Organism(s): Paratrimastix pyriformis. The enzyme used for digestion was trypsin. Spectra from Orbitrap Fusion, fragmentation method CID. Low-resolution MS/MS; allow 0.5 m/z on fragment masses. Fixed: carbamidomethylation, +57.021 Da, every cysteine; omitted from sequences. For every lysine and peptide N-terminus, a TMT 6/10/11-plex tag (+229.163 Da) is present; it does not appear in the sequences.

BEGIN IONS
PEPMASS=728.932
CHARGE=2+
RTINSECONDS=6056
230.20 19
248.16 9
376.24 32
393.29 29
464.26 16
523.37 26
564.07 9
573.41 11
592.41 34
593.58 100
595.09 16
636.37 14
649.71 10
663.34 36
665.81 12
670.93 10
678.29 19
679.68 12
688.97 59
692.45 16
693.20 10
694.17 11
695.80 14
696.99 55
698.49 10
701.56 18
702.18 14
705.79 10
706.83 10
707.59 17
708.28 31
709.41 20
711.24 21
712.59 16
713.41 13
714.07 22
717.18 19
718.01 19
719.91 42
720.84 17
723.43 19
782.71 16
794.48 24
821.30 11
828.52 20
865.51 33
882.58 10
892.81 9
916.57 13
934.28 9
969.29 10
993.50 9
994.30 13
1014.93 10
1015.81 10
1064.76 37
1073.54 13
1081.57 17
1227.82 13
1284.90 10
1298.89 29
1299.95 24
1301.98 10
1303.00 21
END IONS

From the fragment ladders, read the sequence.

A precursor at m/z 728.932 with charge 2+ means a neutral mass of 1455.849 Da.

The y-ion series, read from the C-terminus, with a start of 19.018 (water plus a proton):
y1 376.24: +357.22 = K(+229.16)
y2 523.37: +147.13 = F
y3 636.37: +113.00 = L/I
y4 723.43: +87.06 = S
y5 794.48: +71.05 = A
y6 865.51: +71.03 = A
y7 993.50: +127.99 = Q
y8 1064.76: +71.26 = A
From the final y ion to the full peptide (MH+): 392.10 = Y with the terminal +229.16

b series, reading in from the N-terminus, initial value a proton (1.007):
b1 393.29: +392.28 = Y with the terminal +229.16
b2 464.26: +70.97 = A
b3 592.41: +128.15 = Q
b4 663.34: +70.93 = A
b6 821.30: +157.96 = tentatively A + S, or G + T, order unknown
b8 1081.57: +260.27 = tentatively E + M, or F + L/I, or L/I + M(+15.99), or P + Y, order unknown
Step from the final b ion to the whole peptide (MH+ - H2O): 357.28 = K(+229.16)

The match is YAQAASLFK (calculated mass 1455.849 Da). Note that the steps do not separate L from I.

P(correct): 99%
Explained peaks:
376.24: y1
523.37: y2
636.37: y3
723.43: y4
794.48: y5
865.51: y6
993.50: y7
1064.76: y8
393.29: b1
464.26: b2
592.41: b3
663.34: b4
821.30: b6
1081.57: b8
916.57: b7-H2O
719.91: p-H2O++